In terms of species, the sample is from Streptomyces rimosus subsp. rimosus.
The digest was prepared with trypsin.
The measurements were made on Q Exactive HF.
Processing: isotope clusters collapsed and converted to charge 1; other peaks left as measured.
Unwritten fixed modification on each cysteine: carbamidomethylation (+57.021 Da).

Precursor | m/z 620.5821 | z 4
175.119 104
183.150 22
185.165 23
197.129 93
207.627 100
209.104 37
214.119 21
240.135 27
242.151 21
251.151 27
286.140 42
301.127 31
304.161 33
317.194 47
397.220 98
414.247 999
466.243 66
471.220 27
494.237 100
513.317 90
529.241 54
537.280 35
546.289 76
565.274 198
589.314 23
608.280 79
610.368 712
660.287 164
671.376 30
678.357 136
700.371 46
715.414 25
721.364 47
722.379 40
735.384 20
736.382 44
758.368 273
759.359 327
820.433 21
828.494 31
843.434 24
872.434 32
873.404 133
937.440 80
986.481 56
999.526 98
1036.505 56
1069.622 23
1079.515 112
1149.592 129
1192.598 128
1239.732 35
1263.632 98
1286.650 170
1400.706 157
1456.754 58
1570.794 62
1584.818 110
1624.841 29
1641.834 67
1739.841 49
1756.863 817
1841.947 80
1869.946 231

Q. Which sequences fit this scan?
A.
1. ADVAHAIGSDVLHLGQGDLPVPAAR (prob. 99%)

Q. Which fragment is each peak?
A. {"175.119": "y1", "197.129": "int PV", "207.627": "y4^2+", "209.104": "int AH", "240.135": "int PAA", "242.151": "int AIG", "251.151": "int LH", "286.140": "b3", "317.194": "y3", "397.220": "y4-NH3", "414.247": "y4", "466.243": "a5", "494.237": "b5", "513.317": "y5", "537.280": "a6", "565.274": "b6", "610.368": "y6", "678.357": "b7", "700.371": "b14^2+", "735.384": "b8", "937.440": "b10", "1036.505": "b11", "1149.592": "b12", "1286.650": "b13", "1456.754": "b15", "1584.818": "b16", "1641.834": "b17", "1739.841": "b18-NH3", "1756.863": "b18", "1841.947": "a19", "1869.946": "b19"}

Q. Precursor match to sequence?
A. The computed m/z is 620.5818; the error is therefore +0.6 ppm.

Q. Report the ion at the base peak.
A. m/z 414.247 = y4; the last 4 residues (PAAR), charge 1+.

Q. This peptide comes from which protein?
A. Thiamine-phosphate synthase (thiE, A0ABY3Z992), residues 77 to 101.

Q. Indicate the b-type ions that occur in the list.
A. b3, b5, b6, b7, b8, b10, b11, b12, b13, b14, b15, b16, b17, b18 and b19.